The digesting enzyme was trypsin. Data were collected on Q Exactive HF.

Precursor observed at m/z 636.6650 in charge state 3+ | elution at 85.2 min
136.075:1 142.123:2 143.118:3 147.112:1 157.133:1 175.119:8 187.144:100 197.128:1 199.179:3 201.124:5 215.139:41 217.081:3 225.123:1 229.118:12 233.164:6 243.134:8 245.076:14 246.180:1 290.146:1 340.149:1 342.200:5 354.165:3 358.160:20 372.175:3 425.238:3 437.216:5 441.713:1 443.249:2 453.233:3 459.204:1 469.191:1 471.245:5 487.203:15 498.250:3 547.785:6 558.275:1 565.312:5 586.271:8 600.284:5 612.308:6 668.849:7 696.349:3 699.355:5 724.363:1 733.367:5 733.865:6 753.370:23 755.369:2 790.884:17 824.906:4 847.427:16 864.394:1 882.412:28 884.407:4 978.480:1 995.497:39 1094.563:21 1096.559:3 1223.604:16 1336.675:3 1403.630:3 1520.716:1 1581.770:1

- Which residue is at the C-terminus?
  R = arginine.

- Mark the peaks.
    175.119 y1 +R
  290.146 y2 +D
  437.216 y3 +F
  565.312 y4 +K
  696.349 y5 +M
  753.370 y6 +G
  882.412 y7 +E
  441.713 y7(2+)
  995.497 y8 +I
  498.250 y8(2+)
  1094.563 y9 +V
  547.785 y9(2+)
  1223.604 y10 +E
  612.308 y10(2+)
  668.849 y11(2+) +L
  733.367 y12(2+) +E
  790.884 y13(2+) +D
  847.427 y14(2+) +I
  215.139 b2 +TL
  443.249 b4 +ID
  864.394 y7-H2O
  724.363 y12-H2O(2+)
  197.128 b2-H2O
  425.238 b4-H2O
  187.144 a2
  201.124 internal ID-CO
  217.081 internal DE-CO
  225.123 internal EL-H2O
  229.118 internal ID
  243.134 internal EL
  245.076 internal DE
  340.149 internal IDE-H2O
  342.200 internal LID
  354.165 internal ELE-H2O
  358.160 internal IDE
  372.175 internal ELE
  471.245 internal LIDE
  487.203 internal DELE
  733.865 y12(2+) 13C

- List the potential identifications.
  TLIDELEVIEGMKFDR - 99%

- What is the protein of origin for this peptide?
  Heat shock protein 60 (100114031, A0A7M7G1E7), residues 203 to 218.

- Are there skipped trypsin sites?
  1, after K13.

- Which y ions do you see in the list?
  y1, y2, y3, y4, y5, y6, y7, y8, y9, y10, y11, y12, y13 and y14.